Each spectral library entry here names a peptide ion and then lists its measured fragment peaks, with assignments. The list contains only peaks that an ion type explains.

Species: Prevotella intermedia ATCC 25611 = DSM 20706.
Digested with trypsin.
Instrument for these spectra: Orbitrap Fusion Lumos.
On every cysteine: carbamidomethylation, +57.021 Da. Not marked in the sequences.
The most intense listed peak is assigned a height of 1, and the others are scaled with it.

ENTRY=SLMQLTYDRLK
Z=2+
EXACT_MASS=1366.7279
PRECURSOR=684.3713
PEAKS
1. 101.07 : 0.080 = imm(Q)
2. 104.05 : 0.352 = imm(M)
3. 129.10 : 0.171 = y1-H2O
4. 130.09 : 0.096 = y1-NH3
5. 136.08 : 0.126 = imm(Y)
6. 147.11 : 0.155 = y1
7. 173.13 : 0.729 = a2
8. 183.11 : 0.074 = b2-H2O
9. 187.14 : 0.056 = int. LT-CO
10. 197.13 : 0.084 = int. LT-H2O
11. 201.12 : 0.781 = b2
12. 215.14 : 0.076 = int. LT
13. 260.11 : 0.512 = int. MQ
14. 332.16 : 0.174 = b3
15. 373.19 : 0.114 = int. LMQ
16. 416.30 : 0.256 = y3
17. 460.22 : 0.147 = b4
18. 509.79 : 0.082 = y8-H2O^2+
19. 510.28 : 0.105 = y8-NH3^2+
20. 518.79 : 0.146 = y8^2+
21. 531.33 : 0.151 = y4
22. 584.31 : 0.319 = y9^2+
23. 694.39 : 0.276 = y5
24. 795.44 : 1.000 = y6
25. 908.52 : 0.779 = y7
26. 1019.55 : 0.153 = y8-NH3
27. 1036.58 : 0.545 = y8
28. 1108.54 : 0.074 = b9
29. 1167.62 : 0.393 = y9
Confidence: 0.99

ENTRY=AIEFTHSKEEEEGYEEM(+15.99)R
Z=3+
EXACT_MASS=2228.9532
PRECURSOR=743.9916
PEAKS
1. 110.07 : 0.152 = imm(H)
2. 136.08 : 0.159 = imm(Y)
3. 157.13 : 1.000 = a2
4. 175.12 : 0.203 = y1
5. 185.13 : 0.465 = b2
6. 239.11 : 0.087 = int. TH
7. 249.12 : 0.070 = int. FT
8. 258.16 : 0.099 = y2-CH4SO
9. 314.17 : 0.162 = b3
10. 322.15 : 0.077 = y2
11. 387.20 : 0.072 = y3-CH4SO
12. 451.20 : 0.069 = y3
13. 516.24 : 0.138 = y4-CH4SO
14. 580.24 : 0.133 = y4
15. 679.31 : 0.097 = y5-CH4SO
16. 736.33 : 0.337 = y6-CH4SO
17. 800.33 : 0.255 = y6
18. 802.85 : 0.121 = y13-CH4SO^2+
19. 834.85 : 0.119 = y13^2+
20. 853.37 : 0.074 = y14-CH4SO^2+
21. 853.87 : 0.094 = y14-CH4SO^2+ isotope
22. 865.37 : 0.155 = y7-CH4SO
23. 885.37 : 0.073 = y14^2+
24. 926.91 : 0.086 = y15-CH4SO^2+
25. 927.41 : 0.126 = y15-CH4SO^2+ isotope
26. 929.37 : 0.124 = y7
27. 958.91 : 0.115 = y15^2+
28. 991.43 : 0.148 = y16-CH4SO^2+
29. 991.93 : 0.283 = y16-CH4SO^2+ isotope
30. 994.42 : 0.149 = y8-CH4SO
31. 1014.42 : 0.075 = y16-H2O^2+
32. 1023.42 : 0.139 = y16^2+
33. 1058.41 : 0.060 = y8
34. 1123.46 : 0.085 = y9-CH4SO
35. 1252.50 : 0.123 = y10-CH4SO
36. 1316.50 : 0.058 = y10
37. 1467.63 : 0.124 = y12-CH4SO
Confidence: 0.99

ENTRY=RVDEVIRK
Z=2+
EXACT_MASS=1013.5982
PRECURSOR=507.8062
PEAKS
1. 84.08 : 0.167 = imm(K-NH3)
2. 86.10 : 0.162 = imm(L/I)
3. 112.09 : 0.057 = imm(R-NH3)
4. 129.10 : 1.000 = y1-H2O
5. 130.09 : 0.129 = y1-NH3
6. 147.11 : 0.054 = y1
7. 371.20 : 0.164 = b3
8. 434.75 : 0.146 = b7^2+
9. 498.80 : 0.137 = p-H2O^2+
10. 499.29 : 0.500 = p-NH3^2+
11. 500.25 : 0.065 = b4
12. 599.32 : 0.071 = b5
13. 644.41 : 0.127 = y5
14. 712.40 : 0.098 = b6
15. 742.41 : 0.068 = y6-NH3
16. 759.44 : 0.048 = y6
17. 858.50 : 0.048 = y7
Confidence: 0.99

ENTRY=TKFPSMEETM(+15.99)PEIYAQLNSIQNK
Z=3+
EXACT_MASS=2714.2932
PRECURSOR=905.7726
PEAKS
1. 120.08 : 0.179 = imm(F)
2. 129.10 : 0.488 = y1-H2O
3. 130.09 : 0.085 = y1-NH3
4. 136.08 : 1.000 = imm(Y)
5. 147.11 : 0.192 = y1
6. 199.11 : 0.226 = int. PE-CO
7. 227.10 : 0.436 = int. PE
8. 230.15 : 0.177 = b2
9. 235.11 : 0.090 = int. YA
10. 242.15 : 0.091 = int. QL
11. 244.13 : 0.114 = y2-NH3
12. 261.16 : 0.175 = y2
13. 297.15 : 0.077 = int. LNS-H2O
14. 315.17 : 0.093 = int. LNS
15. 340.19 : 0.113 = int. PEI
16. 371.20 : 0.112 = y3-H2O
17. 372.19 : 0.110 = y3-NH3
18. 377.22 : 0.145 = b3
19. 389.22 : 0.138 = y3
20. 502.30 : 0.122 = y4
21. 574.22 : 0.088 = int. PSMEE
22. 589.33 : 0.141 = y5
23. 703.37 : 0.239 = y6
24. 816.46 : 0.229 = y7
25. 927.49 : 0.076 = y8-NH3
26. 944.51 : 0.148 = y8
27. 1015.56 : 0.234 = y9
28. 1033.46 : 0.082 = b9-H2O
29. 1161.04 : 0.094 = y20-H2O^2+
30. 1161.59 : 0.100 = y10-NH3
31. 1178.62 : 0.213 = y10
32. 1198.51 : 0.156 = b10
Confidence: 0.98

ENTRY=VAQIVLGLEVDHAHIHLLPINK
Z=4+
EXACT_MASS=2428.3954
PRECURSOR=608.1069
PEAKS
1. 110.07 : 0.083 = imm(H)
2. 129.10 : 0.230 = y1-H2O
3. 143.12 : 0.525 = a2
4. 147.11 : 0.149 = y1
5. 171.11 : 0.411 = b2
6. 185.16 : 0.463 = int. IV-CO
7. 200.10 : 0.381 = int. AQ
8. 213.16 : 0.303 = int. IV
9. 214.15 : 0.242 = int. QI-CO
10. 242.15 : 0.161 = int. QI
11. 261.16 : 0.324 = y2
12. 270.18 : 0.097 = int. VLG
13. 299.17 : 0.485 = b3
14. 313.19 : 0.188 = int. AQI
15. 325.19 : 0.134 = int. PIN
16. 412.26 : 0.166 = b4
17. 417.76 : 0.087 = y7^2+
18. 471.29 : 1.000 = y4
19. 584.38 : 0.209 = y5
20. 602.67 : 0.255 = y16^3+
21. 603.01 : 0.320 = y16^3+ isotope
22. 640.37 : 0.160 = y17^3+
23. 640.70 : 0.286 = y17^3+ isotope
24. 646.88 : 0.176 = y11^2+
25. 697.46 : 0.158 = y6
26. 704.40 : 0.177 = y12^2+
27. 753.93 : 0.217 = y13^2+
28. 809.44 : 0.114 = y14-H2O^2+
29. 818.45 : 0.285 = y14^2+
30. 834.52 : 0.207 = y7
31. 874.99 : 0.121 = y15^2+
32. 895.00 : 0.099 = y16-NH3^2+
33. 903.50 : 0.669 = y16^2+
34. 960.04 : 0.500 = y17^2+
35. 1009.58 : 0.213 = y18^2+
36. 1084.66 : 0.106 = y9
Confidence: 0.99